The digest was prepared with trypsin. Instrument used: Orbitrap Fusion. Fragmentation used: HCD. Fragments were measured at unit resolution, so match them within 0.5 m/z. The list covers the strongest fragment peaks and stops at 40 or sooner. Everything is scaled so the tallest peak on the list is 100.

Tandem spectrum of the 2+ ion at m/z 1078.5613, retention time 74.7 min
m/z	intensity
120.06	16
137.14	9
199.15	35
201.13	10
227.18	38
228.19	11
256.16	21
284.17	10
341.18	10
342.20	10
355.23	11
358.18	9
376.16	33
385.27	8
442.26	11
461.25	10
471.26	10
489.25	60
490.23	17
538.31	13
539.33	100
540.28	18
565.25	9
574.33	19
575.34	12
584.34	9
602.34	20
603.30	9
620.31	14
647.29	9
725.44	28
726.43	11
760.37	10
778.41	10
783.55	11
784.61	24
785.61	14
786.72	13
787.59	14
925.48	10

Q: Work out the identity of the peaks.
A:
  256.16 y2
  355.23 y3
  442.26 y4
  539.33 y5
  725.44 y6
  925.48 y8
  227.18 b2
  489.25 b4
  602.34 b5
  137.14 y1-H2O
  471.26 b4-H2O
  584.34 b5-H2O
  199.15 a2
  461.25 a4
  574.33 a5
  120.06 imm F
  490.23 b4 13C
  540.28 y5 13C
  603.30 b5 13C
  726.43 y6 13C

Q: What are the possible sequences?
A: LIFDIMGTPNESLWPSVTK(+8)
Estimated confidence: 0.99
Lower-ranked matches: -

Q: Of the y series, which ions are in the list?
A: y2, y3, y4, y5, y6 and y8.

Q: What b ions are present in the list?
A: b2, b4 and b5.

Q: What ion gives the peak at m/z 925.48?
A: The peak at m/z 925.48 is assigned to y8, which represents the last 8 residues (SLWPSVTK), charge 1+.